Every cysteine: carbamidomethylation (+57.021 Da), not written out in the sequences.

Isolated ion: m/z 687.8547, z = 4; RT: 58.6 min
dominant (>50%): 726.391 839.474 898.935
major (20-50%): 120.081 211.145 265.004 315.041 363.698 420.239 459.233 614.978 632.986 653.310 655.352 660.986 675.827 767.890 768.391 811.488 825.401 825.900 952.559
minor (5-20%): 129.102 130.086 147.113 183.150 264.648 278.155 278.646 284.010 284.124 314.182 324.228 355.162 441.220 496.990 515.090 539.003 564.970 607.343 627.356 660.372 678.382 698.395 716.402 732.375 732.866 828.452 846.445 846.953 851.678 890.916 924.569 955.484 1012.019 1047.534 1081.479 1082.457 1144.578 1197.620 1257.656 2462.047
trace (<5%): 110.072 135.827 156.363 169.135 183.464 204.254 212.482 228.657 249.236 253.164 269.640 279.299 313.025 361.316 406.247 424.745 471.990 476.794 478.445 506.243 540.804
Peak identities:
y1	147.113
y2	278.155
y5	506.243
y6	653.310
y10	1081.479
y12++	675.827
y13++	732.375
y14++	767.890
y15++	825.401
y16++	898.935
y17++	955.484
y18++	1012.019
y19++	1047.534
b4	459.233
b5++	278.646
b6	655.352
b7	726.391
b7++	363.698
b8	839.474
b8++	420.239
b9	952.559
b17+++	627.356
y1-H2O	129.102
y1-NH3	130.086
b4-H2O	441.220
b5-H2O++	269.640
b11-NH3	1197.620
a7	698.395
a9	924.569
Imm-F	120.081
y14++ iso1	768.391
y15++ iso1	825.900
Peptide: RSQSPVALLFDALLRPDTDFGGNMK
Estimated confidence: high
Modifications: none
Precursor mass error: -6.1 ppm
Explained intensity: 61%
Backbone bonds with an ion: 16 of 24
From protein: Oxidative stress-induced growth inhibitor 1 (OSGIN1, Q9UJX0)
Neutral mass: 2747.390 Da
Order not fixed by the main ion series: R1-S4, L14-R15, P16-D17, T18-D19, G21-N23

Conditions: The material is from Homo sapiens. Method used for fragmentation: HCD.